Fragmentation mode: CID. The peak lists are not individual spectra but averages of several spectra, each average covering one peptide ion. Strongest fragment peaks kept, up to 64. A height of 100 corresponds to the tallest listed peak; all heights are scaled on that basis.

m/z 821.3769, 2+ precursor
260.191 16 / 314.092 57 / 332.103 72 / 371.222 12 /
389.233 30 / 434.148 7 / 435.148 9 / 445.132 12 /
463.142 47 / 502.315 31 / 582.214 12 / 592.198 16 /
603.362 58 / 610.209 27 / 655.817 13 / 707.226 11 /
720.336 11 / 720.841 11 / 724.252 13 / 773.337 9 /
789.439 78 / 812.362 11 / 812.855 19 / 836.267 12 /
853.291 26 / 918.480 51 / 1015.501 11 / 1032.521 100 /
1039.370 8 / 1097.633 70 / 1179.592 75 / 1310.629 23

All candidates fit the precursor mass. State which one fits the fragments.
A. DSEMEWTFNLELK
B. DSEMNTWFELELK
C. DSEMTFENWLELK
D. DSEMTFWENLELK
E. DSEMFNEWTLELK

Select E (DSEMFNEWTLELK). b and y ions matched: 10 for A, 9 for B, 9 for C, 9 for D and 17 for E.

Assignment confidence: 0.99
Ion assignments:
260.191 y2
389.233 y3
502.315 y4
603.362 y5
789.439 y6
918.480 y7
1032.521 y8
1179.592 y9
1310.629 y10
655.817 y10++
720.336 y11++
332.103 b3
463.142 b4
610.209 b5
724.252 b6
853.291 b7
1039.370 b8
371.222 y3-H2O
1015.501 y8-NH3
314.092 b3-H2O
445.132 b4-H2O
592.198 b5-H2O
707.226 b6-NH3
836.267 b7-NH3
435.148 a4
582.214 a5
812.362 precursor-H2O++
812.855 precursor-NH3++
720.841 y11++ isotope